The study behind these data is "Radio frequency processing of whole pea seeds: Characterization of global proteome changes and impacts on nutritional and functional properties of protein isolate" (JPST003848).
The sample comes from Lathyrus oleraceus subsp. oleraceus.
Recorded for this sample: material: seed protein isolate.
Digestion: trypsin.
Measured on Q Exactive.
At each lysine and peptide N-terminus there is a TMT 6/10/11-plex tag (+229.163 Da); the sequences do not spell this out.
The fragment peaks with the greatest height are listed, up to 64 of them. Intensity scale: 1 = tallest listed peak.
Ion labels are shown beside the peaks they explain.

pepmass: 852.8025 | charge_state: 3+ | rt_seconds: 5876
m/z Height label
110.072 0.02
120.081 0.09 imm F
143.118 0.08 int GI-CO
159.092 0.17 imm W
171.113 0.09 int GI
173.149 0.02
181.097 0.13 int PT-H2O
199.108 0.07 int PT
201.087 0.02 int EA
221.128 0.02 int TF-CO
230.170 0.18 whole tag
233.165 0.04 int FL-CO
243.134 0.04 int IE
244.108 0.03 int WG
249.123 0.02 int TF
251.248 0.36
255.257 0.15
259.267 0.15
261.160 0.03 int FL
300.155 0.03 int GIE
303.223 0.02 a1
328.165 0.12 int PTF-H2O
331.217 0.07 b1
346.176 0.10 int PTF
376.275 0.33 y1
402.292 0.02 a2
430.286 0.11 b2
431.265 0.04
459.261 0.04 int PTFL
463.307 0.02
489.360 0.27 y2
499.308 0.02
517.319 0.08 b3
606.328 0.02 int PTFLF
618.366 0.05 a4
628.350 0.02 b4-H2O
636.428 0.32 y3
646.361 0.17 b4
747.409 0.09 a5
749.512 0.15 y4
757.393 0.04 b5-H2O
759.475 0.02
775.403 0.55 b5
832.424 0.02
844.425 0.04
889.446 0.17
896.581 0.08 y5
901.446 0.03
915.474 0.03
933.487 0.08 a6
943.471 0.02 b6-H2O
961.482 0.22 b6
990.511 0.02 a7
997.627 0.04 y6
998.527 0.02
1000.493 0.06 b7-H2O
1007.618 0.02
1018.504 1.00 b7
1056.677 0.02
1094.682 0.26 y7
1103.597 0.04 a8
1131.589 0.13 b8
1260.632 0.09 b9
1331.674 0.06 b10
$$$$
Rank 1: TVSEEWGIEAMPTFLFLK (0.99)
Monoisotopic mass: 2555.3751 Da
Precursor error: +4.1 ppm
Explained intensity: 84%
Bonds covered: 17 of 17
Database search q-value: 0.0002
Source protein: Thioredoxin h (KIW84_050489, Q8GUR9)
Protein positions: 71-88
Observed mass: 2555.386 Da